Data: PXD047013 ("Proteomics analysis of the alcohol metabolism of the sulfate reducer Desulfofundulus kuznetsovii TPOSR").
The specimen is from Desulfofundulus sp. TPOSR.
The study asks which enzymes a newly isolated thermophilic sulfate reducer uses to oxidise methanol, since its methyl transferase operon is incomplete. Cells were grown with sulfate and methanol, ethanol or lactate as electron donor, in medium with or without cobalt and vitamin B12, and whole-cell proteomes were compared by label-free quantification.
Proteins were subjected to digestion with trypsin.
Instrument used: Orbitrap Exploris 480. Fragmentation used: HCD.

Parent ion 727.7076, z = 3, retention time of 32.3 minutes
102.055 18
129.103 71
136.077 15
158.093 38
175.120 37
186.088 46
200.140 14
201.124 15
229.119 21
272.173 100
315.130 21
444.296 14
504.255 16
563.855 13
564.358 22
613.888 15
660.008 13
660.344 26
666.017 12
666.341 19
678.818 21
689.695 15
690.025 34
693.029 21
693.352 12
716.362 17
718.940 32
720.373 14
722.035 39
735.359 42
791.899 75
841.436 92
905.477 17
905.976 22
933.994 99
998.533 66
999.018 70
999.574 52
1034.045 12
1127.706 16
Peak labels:
| m/z | ion |
|---|---|
| 175.120 | y1 |
| 504.255 | y8^2 |
| 678.818 | y11^2 |
| 735.359 | y12^2 |
| 791.899 | y13^2 |
| 841.436 | y14^2 |
| 905.477 | y15^2 |
| 933.994 | y16^2 |
| 666.017 | y17^3 |
| 689.695 | y18^3 |
| 186.088 | b2 |
| 315.130 | b3 |
| 158.093 | a2 |
| 722.035 | precursor-NH3^3 |
| 102.055 | immonium E |
| 136.077 | immonium Y |
| 690.025 | y18^3 13C |
| 905.976 | y15^2 13C |
Plausible peptides:
- NAEGKVILYADRITESMDR: high, 99%
Modifications: none; Formula: C92H153N27O32S; Explained intensity: 50%; Bond coverage: 10 of 18; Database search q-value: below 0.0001; Protein match: UvrABC system protein B (uvrB, A0A1M6C369); Precursor neutral mass: 2180.101 Da; Residues whose order the peaks leave open: Y9-D11, R12-D18